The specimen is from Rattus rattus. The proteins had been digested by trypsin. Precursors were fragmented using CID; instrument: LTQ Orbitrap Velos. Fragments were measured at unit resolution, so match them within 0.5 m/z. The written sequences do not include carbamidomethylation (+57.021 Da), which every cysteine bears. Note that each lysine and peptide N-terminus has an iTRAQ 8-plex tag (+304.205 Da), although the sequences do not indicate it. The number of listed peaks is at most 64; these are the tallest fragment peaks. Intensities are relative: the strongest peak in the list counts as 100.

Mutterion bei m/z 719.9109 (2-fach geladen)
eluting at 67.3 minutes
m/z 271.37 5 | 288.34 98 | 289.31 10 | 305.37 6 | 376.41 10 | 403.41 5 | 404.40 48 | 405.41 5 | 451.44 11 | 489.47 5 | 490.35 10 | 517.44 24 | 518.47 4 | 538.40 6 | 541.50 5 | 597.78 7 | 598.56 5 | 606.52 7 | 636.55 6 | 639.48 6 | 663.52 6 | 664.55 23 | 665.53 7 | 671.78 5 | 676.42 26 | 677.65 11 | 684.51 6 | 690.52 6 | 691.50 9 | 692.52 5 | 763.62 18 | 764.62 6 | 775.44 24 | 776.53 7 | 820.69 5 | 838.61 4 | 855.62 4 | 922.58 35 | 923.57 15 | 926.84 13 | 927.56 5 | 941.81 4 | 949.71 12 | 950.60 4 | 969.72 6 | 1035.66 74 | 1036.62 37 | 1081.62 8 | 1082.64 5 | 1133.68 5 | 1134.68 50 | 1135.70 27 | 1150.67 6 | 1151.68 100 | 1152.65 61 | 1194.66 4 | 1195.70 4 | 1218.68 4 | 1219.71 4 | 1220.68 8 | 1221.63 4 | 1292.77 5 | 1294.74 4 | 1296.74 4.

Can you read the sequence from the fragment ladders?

The precursor ion (m/z 719.9109, charge 2+) has a neutral mass of 1437.807 Da.

y series | from C-terminus | start H2O + H+ (19.018):
y2 288.34: +269.32 = a gap, perhaps L/I + R
y3 403.41: +115.07 = D
y4 490.35: +86.94 = S
y? 676.42: +186.07 = a gap, perhaps W, or A + D, or E + G, or S + V
y? 775.44: +99.02 = V
y? 922.58: +147.14 = F
y? 1035.66: +113.08 = L/I
Beyond the last y ion, up to the whole peptide (MH+): 403.15 = V with the terminal +304.21

b ions in order from the N-terminus, measured from a proton (1.007):
b1 404.40: +403.39 = V with the terminal +304.21
b2 517.44: +113.04 = L/I
b3 664.55: +147.11 = F
b4 763.62: +99.07 = V
b5 820.69: +57.07 = G
b6 949.71: +129.02 = E
b8 1151.68: +201.97 = a gap, perhaps A + M, or D + S, or T + T
Mass difference, last b ion to MH+ minus H2O: 269.12 = a gap, perhaps L/I + R

Combined: VLFVGESD<gap 269.32>. These steps give only the mass of each gap. Leu and Ile weigh the same, so both are written L.

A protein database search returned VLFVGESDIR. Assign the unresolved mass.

Gap 269.32 -> IR (269.185)
The whole peptide comes to 1437.813 Da, against 1437.807 measured.

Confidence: almost certain
Marked peaks:
271.37,y2-NH3
288.34,y2
376.41,a1
403.41,y3
404.40,b1
405.41,b1 iso1
489.47,a2
490.35,y4
517.44,b2
636.55,a3
664.55,b3
665.53,b3 iso1
676.42,y6
763.62,b4
764.62,b4 iso1
775.44,y7
776.53,y7 iso1
820.69,b5
922.58,y8
923.57,y8 iso1
949.71,b6
950.60,b6 iso1
1035.66,y9
1133.68,b8-H2O
1151.68,b8
1152.65,b8 iso1